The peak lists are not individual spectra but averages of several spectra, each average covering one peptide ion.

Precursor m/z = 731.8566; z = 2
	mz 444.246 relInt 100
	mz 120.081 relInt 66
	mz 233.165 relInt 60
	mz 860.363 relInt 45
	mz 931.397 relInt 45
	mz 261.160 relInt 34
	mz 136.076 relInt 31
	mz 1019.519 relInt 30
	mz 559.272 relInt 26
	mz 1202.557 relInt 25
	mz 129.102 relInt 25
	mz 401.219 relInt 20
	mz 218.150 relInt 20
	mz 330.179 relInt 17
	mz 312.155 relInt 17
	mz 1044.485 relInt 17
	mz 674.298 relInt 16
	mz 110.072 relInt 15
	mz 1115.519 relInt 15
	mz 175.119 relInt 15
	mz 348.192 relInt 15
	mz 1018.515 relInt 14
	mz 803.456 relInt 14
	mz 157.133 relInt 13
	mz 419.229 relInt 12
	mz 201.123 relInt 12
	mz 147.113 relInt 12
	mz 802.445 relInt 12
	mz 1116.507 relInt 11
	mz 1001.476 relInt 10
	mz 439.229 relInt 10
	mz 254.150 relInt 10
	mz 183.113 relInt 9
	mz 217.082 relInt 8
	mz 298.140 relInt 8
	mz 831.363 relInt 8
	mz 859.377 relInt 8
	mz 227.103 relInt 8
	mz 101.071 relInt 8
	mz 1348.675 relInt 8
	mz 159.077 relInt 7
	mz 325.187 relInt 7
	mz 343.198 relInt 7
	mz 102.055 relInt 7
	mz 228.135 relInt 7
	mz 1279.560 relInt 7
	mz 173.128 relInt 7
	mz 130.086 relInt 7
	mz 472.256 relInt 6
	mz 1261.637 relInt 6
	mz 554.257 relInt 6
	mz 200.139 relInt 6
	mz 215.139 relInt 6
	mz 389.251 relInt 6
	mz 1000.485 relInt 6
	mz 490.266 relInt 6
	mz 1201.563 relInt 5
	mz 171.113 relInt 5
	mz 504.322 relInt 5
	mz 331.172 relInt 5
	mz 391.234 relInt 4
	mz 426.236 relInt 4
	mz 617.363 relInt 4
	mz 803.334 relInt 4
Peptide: FLSALAGEN(deam)DPEAK, probability 0.99
PTMs: deamidation on N9 | Calculated mass: 1461.6987 Da | Explained intensity: 66% | From protein: GMP synthase [glutamine-hydrolyzing] (guaA, P04079) | Position in protein: 294-307 | Organism: Escherichia coli | Stretches of unproven order: F1-L2, P11-E12
Peaks accounted for: 102.055 = imm(E), 120.081 = imm(F), 129.102 = y1-H2O, 130.086 = y1-NH3, 147.113 = y1, 159.077 = internal SA, 200.139 = y2-H2O, 201.123 = y2-NH3, 218.150 = y2, 227.103 = internal PE, 233.165 = a2, 261.160 = b2, 298.140 = internal PEA, 330.179 = b3-H2O, 343.198 = internal SALA, 348.192 = b3, 391.234 = a4, 401.219 = b4-H2O, 419.229 = b4, 426.236 = y4-H2O, 444.246 = y4, 559.272 = y5, 674.298 = y6, 803.334 = y7, 860.363 = y8, 931.397 = y9, 1044.485 = y10, 1115.519 = y11, 1116.507 = y11+i, 1202.557 = y12

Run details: Taxon: Escherichia coli. MS2 fragmentation method: HCD.